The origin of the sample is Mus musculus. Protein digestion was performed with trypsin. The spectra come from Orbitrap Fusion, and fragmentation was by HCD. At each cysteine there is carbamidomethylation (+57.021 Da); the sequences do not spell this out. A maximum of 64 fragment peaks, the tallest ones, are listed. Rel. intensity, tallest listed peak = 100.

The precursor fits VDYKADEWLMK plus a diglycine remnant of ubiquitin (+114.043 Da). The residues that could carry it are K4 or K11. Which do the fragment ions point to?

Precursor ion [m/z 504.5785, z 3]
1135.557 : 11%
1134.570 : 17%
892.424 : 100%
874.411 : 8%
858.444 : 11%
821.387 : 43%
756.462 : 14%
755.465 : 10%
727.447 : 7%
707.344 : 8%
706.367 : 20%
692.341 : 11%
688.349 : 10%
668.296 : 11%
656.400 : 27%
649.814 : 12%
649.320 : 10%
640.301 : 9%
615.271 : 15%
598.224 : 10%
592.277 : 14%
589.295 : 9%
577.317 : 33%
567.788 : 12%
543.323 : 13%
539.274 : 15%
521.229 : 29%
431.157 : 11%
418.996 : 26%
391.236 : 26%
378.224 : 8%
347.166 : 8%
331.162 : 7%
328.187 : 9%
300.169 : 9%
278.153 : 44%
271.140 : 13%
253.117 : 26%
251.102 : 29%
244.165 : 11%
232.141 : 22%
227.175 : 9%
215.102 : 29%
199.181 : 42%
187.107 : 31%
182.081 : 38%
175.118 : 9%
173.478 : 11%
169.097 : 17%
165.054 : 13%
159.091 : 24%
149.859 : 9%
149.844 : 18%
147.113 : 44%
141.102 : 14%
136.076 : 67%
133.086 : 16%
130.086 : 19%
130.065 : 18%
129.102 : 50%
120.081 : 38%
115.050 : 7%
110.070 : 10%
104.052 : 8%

It is K4, and not K11, that fits y1 at 147.113, y2 at 278.153 and y7 at 892.424. The modification resides on K4; written in full, VDYK[GG]ADEWLMK.

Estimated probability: 0.99
Peak assignments: 104.052 = Imm-M; 129.102 = y1-H2O; 130.086 = y1-NH3; 136.076 = Imm-Y; 147.113 = y1; 159.091 = Imm-W; 187.107 = a2; 215.102 = b2; 278.153 = y2; 300.169 = internal WL; 391.236 = y3; 431.157 = internal DEW; 567.788 = y8(2+); 577.317 = y4; 592.277 = internal DYK[GG]A; 640.301 = y9-H2O(2+); 649.320 = y9(2+); 688.349 = y5-H2O; 706.367 = y5; 821.387 = y6; 874.411 = y7-H2O; 892.424 = y7; 1134.570 = y8